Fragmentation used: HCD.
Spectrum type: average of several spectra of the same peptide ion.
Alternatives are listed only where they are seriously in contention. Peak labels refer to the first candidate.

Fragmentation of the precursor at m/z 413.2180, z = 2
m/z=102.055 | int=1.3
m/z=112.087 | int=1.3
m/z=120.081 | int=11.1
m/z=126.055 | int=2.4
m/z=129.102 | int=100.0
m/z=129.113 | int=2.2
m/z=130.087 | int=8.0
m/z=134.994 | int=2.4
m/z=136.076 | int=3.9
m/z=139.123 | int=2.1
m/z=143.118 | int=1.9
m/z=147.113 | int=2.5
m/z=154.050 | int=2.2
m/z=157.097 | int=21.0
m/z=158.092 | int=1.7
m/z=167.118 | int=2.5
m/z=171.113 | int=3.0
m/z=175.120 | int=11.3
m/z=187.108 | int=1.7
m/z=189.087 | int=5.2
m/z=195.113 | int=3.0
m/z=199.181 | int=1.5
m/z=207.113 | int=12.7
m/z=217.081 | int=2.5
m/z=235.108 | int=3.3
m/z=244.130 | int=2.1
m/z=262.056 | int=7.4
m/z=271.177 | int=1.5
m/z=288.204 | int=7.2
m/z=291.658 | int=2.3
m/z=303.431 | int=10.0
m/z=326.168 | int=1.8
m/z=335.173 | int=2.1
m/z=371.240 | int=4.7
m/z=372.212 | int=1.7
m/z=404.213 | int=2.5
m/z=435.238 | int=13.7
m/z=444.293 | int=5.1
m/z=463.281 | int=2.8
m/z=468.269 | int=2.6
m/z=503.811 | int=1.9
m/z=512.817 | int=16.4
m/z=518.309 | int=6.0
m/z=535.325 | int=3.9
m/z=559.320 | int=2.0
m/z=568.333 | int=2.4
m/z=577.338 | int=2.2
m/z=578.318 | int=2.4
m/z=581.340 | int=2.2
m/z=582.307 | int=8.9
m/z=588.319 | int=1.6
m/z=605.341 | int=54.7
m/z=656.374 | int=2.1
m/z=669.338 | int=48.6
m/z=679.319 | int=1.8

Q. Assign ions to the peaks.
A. 112.087 (Imm-R-NH3) | 120.081 (Imm-F) | 129.102 (a2+) | 129.113 (Imm-R) | 157.097 (b2+) | 158.092 (y1-NH3+) | 175.120 (y1+) | 187.108 (int(VS)) | 207.113 (int(SF-CO)) | 235.108 (int(SF)) | 244.130 (b3+) | 271.177 (y2-NH3+) | 288.204 (y2+) | 291.658 (y4++) | 326.168 (y5-H2O++) | 335.173 (y5++) | 371.240 (y3-CH4SO+) | 404.213 (parent-H2O++) | 435.238 (y3+) | 518.309 (y4-CH4SO+) | 582.307 (y4+) | 605.341 (y5-CH4SO+) | 669.338 (y5+)

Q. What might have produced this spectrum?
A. GVSFM(ox)LR - 0.99

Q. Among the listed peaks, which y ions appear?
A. y1, y2, y3, y4 and y5.

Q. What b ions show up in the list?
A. b2 and b3.

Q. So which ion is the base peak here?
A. Ion: a2+. m/z: 129.102. Corresponds to the first 2 residues (GV), charge 1+, minus CO.

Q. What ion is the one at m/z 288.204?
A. The peak at m/z 288.204 comes from y2+, that is, the last 2 residues (LR), charge 1+.